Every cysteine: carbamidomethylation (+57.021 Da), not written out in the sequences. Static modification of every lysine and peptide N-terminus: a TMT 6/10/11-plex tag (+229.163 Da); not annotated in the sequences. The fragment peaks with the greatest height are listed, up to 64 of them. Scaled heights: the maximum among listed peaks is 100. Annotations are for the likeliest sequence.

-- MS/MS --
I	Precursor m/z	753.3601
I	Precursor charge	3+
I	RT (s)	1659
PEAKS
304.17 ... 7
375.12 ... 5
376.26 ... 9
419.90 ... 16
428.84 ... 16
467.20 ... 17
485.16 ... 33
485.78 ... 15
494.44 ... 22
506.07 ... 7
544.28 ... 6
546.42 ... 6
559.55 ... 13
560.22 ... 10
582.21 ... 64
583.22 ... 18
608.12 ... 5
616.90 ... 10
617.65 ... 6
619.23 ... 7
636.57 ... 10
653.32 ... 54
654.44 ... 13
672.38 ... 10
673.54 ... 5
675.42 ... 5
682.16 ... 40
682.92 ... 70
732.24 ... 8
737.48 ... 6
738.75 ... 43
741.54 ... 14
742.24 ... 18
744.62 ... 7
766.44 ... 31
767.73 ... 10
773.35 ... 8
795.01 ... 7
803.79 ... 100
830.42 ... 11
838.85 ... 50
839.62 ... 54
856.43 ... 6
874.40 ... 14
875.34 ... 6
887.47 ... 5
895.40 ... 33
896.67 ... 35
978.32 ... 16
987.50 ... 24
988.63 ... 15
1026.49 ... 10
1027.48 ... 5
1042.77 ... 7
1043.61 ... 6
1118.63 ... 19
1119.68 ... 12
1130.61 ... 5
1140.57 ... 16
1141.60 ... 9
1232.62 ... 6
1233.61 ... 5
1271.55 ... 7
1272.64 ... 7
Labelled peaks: {"y2+ +ER": 304.17, "y3+ +Y": 467.20, "y4+ +D": 582.21, "y5+ +A": 653.32, "y6+ +I": 766.44, "y7+ +E": 895.40, "y8+ +M": 1026.49, "y9+ +N": 1140.57, "y10+ +M": 1271.55, "y10++": 636.57, "b3+ +DAQ": 544.28, "b4+ +Q": 672.38, "b5+ +T": 773.35, "b6+ +T": 874.40, "b7+ +L": 987.50, "b7++": 494.44, "b8+ +M": 1118.63, "b8++": 560.22, "b9+ +N": 1232.62, "b9++": 616.90, "b10++ +M": 682.16, "b12++ +EI": 803.79, "b13++ +A": 838.85, "b14++ +D": 896.67, "b15++ +Y": 978.32, "b6-H2O+": 856.43, "b14-H2O++": 887.47, "y4+ M+1": 583.22, "y5+ M+1": 654.44, "b4+ M+1": 673.54, "b6+ M+1": 875.34, "b7+ M+1": 988.63, "y8+ M+1": 1027.48, "b8+ M+1": 1119.68, "y9+ M+1": 1141.60, "b9+ M+1": 1233.61, "y10+ M+1": 1272.64}
Peptide matches:
  DAQQTTLMNMEIADYER, confident
Modifications: only the fixed ones
Calculated mass: 2257.0558 Da
Error: +1.2 ppm
Backbone bonds with an ion: 13 of 16
Precursor neutral mass: 2257.058 Da
Residues the ladder does not order: D1-Q3, E16-R17

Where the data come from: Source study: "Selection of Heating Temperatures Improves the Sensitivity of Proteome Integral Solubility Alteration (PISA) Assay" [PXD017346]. Species of origin: Homo sapiens. The sample was digested using trypsin. Instrument used: Orbitrap Fusion. Fragmentation used: CID. Fragment tolerance: 0.5 m/z.